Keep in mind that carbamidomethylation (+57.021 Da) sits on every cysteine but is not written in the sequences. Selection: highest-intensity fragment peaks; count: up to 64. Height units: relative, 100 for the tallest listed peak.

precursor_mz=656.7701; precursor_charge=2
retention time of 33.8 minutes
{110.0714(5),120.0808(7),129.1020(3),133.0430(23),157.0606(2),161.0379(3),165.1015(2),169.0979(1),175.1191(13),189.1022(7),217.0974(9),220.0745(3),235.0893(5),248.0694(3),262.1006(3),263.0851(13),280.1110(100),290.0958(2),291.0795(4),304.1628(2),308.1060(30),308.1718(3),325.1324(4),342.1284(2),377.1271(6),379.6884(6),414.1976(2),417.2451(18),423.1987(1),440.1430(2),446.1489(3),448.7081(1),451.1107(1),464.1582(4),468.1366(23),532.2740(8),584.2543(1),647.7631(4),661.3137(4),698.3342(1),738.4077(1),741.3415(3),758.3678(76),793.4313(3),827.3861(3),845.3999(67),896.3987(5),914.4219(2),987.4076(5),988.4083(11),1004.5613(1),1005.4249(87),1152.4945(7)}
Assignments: 120.08 -> imm F | 133.04 -> a1 | 175.12 -> y1 | 220.07 -> internal CS-CO | 248.07 -> internal CS | 280.11 -> a2 | 290.10 -> b2-H2O | 304.16 -> y2 | 308.11 -> b2 | 342.13 -> internal PED | 379.69 -> y6 2+ | 414.20 -> y7-H2O 2+ | 417.25 -> y3 | 423.20 -> y7 2+ | 440.14 -> a3 | 468.14 -> b3 | 532.27 -> y4 | 584.25 -> internal PEDLE | 647.76 -> precursor-H2O 2+ | 661.31 -> y5 | 741.34 -> y6-NH3 | 758.37 -> y6 | 827.39 -> y7-H2O | 845.40 -> y7 | 988.41 -> y8-NH3 | 1005.42 -> y8 | 1152.49 -> y9
Top candidate: CFCSPEDLER
ID confidence: high, 99%
Close rivals: -
Modified residues: only the fixed ones
Calculated mass: 1311.5224 Da
Cleavages seen: 9 of 9
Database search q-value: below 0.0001
Species: Sordaria macrospora
Order not shown by the fragments: none

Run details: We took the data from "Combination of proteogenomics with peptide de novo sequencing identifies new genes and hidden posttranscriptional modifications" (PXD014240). The sample was obtained from Sordaria macrospora. Conditions of this sample: strain: R19027 (wild type); genotype: wild type; genome: PRJNA391581; material: mycelium; time: 7 days; medium: BMM liquid medium; method: trypsin digestion, pH 8. The protease here was trypsin.